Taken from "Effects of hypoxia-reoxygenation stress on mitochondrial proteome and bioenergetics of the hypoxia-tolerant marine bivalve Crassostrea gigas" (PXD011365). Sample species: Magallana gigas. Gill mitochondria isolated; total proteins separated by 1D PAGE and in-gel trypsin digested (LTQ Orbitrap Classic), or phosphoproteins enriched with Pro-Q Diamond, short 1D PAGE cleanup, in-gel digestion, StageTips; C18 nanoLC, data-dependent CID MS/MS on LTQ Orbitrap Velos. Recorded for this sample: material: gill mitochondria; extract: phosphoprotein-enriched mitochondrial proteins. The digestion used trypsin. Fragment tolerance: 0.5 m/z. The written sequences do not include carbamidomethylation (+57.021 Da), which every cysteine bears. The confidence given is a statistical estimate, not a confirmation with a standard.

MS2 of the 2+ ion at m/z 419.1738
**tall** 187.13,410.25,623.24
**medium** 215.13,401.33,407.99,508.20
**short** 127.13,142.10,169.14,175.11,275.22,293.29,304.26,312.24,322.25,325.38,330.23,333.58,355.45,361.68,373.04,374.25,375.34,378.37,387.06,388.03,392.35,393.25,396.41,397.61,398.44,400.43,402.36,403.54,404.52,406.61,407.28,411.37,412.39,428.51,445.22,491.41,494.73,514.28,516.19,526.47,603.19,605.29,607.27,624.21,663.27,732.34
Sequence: DVDDAM[Oxidation]R [almost certain, 99%]
Modified residues: oxidation on M6; Elemental formula: C31H52N10O15S; Calculated monoisotopic mass: 836.3334 Da; Precursor mass error: -0.5 ppm; Matched intensity: 73%; Cleavages seen: 6 of 6; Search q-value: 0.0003; Observed mass: 836.333 Da; Stretches of unproven order: none
Matched peaks: 322.25 = y2, 393.25 = y3, 508.20 = y4, 623.24 = y5, 361.68 = y6(2+), 215.13 = b2, 330.23 = b3, 445.22 = b4, 663.27 = b6, 187.13 = a2, 410.25 = p-H2O(2+), 624.21 = y5+i